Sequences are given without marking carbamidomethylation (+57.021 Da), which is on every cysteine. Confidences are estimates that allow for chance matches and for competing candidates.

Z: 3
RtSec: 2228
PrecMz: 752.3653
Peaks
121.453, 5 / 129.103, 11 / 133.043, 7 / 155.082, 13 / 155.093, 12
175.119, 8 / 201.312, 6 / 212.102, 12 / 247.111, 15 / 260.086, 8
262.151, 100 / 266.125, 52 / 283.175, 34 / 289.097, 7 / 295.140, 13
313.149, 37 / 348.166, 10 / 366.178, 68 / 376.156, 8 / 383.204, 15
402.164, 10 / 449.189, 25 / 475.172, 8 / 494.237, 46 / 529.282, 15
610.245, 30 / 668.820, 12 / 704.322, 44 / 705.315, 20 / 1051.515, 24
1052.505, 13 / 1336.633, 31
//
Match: DLHQPNTIPGMPLHPETDSR
Confidence: 90%
Lower-ranked matches: none found
Modifications: none
Formula: C96H151N29O32S
Monoisotopic mass: 2254.0801 Da
Precursor error: -2.7 ppm
Share of listed intensity explained: 65%
Bond coverage: 7 of 19
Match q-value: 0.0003
Neutral mass: 2254.074 Da
Matched peaks:
mz,ion
155.082,int PG
175.119,y_1
212.102,int PN
262.151,y_2
266.125,int HQ
295.140,int PNT-H2O
313.149,int PNT
348.166,b_3-H2O
366.178,b_3
494.237,b_4
668.820,y_12++
704.322,y_6
1051.515,y_9
1336.633,y_12

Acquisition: Biological source: Homo sapiens. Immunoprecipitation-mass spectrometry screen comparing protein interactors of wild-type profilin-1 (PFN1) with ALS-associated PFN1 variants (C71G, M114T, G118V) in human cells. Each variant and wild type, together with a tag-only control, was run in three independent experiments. Immunoprecipitates run briefly into a 4-20% gel, single band excised, reduced, alkylated, in-gel trypsin digested; nanoLC (C18AQ, 60 min gradient) on Q Exactive, positive ESI, top-10 DDA with HCD. Experimental condition: extract: immunoprecipitation of PFN1. Proteolysis was carried out with trypsin. Run on Q Exactive, fragmented with HCD.